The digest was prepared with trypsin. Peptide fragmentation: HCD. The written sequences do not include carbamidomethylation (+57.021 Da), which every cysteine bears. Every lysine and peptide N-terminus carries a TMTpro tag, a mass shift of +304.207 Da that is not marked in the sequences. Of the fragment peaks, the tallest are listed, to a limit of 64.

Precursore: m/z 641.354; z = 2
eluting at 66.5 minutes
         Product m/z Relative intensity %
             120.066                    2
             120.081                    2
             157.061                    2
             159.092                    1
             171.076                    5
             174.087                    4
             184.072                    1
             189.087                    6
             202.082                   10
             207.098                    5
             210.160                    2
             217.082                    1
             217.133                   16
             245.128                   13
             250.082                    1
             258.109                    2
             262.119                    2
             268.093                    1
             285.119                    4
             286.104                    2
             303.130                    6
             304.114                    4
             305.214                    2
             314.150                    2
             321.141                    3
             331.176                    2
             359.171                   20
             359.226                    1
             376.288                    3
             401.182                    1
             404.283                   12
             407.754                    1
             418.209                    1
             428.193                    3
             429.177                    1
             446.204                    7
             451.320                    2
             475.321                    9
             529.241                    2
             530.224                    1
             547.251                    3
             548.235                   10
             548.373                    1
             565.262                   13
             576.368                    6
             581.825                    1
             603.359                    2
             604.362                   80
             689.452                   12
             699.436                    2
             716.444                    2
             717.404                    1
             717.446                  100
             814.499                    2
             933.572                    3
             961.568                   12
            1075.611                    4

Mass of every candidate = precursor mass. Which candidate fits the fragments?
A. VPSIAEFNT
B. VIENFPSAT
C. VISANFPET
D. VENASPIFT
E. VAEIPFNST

Answer: E
How many b and y ions does each candidate match? 2 for A, 2 for B, 2 for C, 2 for D and 11 for E.

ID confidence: 99%
Matched peaks:
- 120.066: y1
- 207.098: y2
- 321.141: y3
- 565.262: y5
- 404.283: b1
- 475.321: b2
- 604.362: b3
- 717.446: b4
- 814.499: b5
- 961.568: b6
- 1075.611: b7
- 189.087: y2-H2O
- 303.130: y3-H2O
- 304.114: y3-NH3
- 547.251: y5-H2O
- 548.235: y5-NH3
- 699.436: b4-H2O
- 376.288: a1
- 576.368: a3
- 689.452: a4
- 933.572: a6
- 174.087: NS-CO internal
- 184.072: NS-H2O internal
- 202.082: NS internal
- 217.133: PF-CO internal
- 245.128: PF internal
- 262.119: FN internal
- 359.171: PFN internal
- 446.204: PFNS internal
- 120.081: Imm-F
- 305.214: tag ion